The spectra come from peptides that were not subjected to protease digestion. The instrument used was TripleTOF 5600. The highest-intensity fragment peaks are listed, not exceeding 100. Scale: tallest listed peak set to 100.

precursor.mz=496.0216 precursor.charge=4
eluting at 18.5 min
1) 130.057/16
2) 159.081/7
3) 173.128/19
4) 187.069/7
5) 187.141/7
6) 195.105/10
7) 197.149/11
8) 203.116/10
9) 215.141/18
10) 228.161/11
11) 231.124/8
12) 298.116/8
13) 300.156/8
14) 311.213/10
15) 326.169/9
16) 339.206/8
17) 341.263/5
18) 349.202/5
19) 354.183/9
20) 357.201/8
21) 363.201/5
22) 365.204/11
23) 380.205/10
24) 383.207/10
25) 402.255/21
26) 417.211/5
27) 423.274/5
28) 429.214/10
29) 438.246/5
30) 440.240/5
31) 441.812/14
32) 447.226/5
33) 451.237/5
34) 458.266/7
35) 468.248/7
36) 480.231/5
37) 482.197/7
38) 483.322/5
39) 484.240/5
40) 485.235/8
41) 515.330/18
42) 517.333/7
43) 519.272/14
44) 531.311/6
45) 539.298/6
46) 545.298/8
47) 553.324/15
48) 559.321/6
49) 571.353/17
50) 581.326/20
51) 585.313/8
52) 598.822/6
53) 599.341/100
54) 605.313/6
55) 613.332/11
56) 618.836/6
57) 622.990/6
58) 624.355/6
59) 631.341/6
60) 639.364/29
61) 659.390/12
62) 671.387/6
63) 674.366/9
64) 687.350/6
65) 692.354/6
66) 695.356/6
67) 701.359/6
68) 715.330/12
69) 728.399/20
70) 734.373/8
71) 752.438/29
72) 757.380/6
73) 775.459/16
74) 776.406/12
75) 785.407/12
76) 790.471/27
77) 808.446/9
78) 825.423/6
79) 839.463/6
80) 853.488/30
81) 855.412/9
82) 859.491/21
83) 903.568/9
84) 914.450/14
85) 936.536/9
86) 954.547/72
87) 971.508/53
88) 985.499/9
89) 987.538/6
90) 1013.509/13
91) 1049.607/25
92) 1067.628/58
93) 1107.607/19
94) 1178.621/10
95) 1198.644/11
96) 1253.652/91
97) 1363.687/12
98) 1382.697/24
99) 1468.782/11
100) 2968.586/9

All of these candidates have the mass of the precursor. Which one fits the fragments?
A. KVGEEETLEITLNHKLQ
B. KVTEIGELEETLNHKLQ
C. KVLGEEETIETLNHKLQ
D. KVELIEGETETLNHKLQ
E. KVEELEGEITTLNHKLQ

E.

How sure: secure, 99%
Fragment assignments: 599.341 is b5, 1253.652 is y11, 954.547 is y8, 1067.628 is y9, 853.488 is y7, 639.364 is y5, 752.438 is y6, 1049.607 is y9-H2O, 1382.697 is y12, 728.399 is b6, 581.326 is b5-H2O, 215.141 is int. IT, 571.353 is a5, 914.450 is b8, 785.407 is b7, 1178.621 is y10-H2O, 380.205 is int. NHK, 936.536 is y8-H2O, 585.313 is y15+++, 357.201 is b3, 339.206 is b3-H2O, 300.156 is int. LEG, 187.069 is int. EG, 187.141 is int. IT-CO, 468.248 is b4-H2O, 618.836 is y11-NH3++, 598.822 is y10++